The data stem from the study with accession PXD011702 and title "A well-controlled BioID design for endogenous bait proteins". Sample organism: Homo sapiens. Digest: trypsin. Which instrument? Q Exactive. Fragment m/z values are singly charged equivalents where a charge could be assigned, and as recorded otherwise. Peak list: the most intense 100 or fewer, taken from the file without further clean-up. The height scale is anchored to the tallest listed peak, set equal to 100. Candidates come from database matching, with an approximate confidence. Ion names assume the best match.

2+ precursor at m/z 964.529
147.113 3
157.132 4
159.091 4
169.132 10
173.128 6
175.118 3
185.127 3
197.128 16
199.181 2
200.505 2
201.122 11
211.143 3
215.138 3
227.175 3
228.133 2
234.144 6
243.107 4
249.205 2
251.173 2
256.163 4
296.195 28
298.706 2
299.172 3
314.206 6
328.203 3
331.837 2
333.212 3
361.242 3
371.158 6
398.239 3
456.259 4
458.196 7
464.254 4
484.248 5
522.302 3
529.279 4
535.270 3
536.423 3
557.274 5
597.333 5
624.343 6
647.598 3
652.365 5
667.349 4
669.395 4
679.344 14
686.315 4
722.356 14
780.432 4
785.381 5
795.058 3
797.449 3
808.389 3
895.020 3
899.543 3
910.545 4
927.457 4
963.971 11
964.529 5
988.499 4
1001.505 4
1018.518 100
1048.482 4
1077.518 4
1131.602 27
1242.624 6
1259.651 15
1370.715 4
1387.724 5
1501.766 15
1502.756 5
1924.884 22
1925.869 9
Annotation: 147.113 (y1), 234.144 (y2), 333.212 (y3), 464.254 (y4), 679.344 (y6), 808.389 (y7), 1018.518 (y9), 1131.602 (y10), 1259.651 (y11), 1387.724 (y12), 1501.766 (y13), 201.122 (b2), 314.206 (b3), 669.395 (b6), 797.449 (b7), 910.545 (b8), 1001.505 (y9-17), 1242.624 (y11-17), 1370.715 (y12-17), 296.195 (b3-18), 652.365 (b6-17), 780.432 (b7-17), 173.128 (a2), 964.529 (parent^2+), 199.181 (int. LL-28), 211.143 (int. LP), 227.175 (int. LL), 228.133 (int. LN), 243.107 (int. NQ), 484.248 (int. LNQQ), 686.315 (int. PIESQM), 1502.756 (y13 M+1)
Candidates: {"LSLLNQQLPIESQMVSK": 0.99}
PTMs: none
Molecular formula: C84H146N22O27S
Calculated mass: 1927.0448 Da
Bond coverage: 13 of 16
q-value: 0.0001
Protein: U5 small nuclear ribonucleoprotein 200 kDa helicase (SNRNP200, O75643)
Position in protein: 880-896
Species: Homo sapiens
Neutral mass: 1927.043 Da
Cleavage: one end was not made by the enzyme